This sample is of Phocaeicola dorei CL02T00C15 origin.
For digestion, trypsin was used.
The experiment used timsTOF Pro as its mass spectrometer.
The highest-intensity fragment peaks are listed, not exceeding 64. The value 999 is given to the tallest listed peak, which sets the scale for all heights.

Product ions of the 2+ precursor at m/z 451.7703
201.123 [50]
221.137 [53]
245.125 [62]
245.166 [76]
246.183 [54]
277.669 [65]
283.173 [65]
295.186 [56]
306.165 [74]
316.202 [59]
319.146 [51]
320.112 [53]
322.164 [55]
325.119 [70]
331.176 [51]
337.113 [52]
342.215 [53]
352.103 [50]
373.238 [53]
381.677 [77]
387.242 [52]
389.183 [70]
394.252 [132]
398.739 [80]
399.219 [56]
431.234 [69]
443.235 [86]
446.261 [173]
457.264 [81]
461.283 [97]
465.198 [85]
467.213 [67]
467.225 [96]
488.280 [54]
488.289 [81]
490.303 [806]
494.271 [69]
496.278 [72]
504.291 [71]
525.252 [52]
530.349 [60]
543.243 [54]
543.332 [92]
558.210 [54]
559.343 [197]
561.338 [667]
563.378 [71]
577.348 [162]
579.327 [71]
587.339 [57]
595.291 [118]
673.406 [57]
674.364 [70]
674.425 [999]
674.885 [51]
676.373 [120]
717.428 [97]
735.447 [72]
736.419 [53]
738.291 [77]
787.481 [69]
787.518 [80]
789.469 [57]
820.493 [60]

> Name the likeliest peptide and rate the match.
DLIAPFVK
Assignment confidence: secure

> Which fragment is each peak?
201.12 [a2]; 246.18 [y2]; 394.25 [y7++]; 490.30 [y4]; 561.34 [y5]; 674.43 [y6]; 787.52 [y7]

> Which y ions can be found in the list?
y2, y4, y5, y6 and y7.

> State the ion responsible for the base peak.
The peak at m/z 674.425 is the ion y6, which here means the last 6 residues (IAPFVK), charge 1+.

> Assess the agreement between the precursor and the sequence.
Computed m/z 451.7709, giving -1.4 ppm error.

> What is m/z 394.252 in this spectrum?
The peak at m/z 394.252 belongs to y7++, i.e. the last 7 residues (LIAPFVK), charge 2+.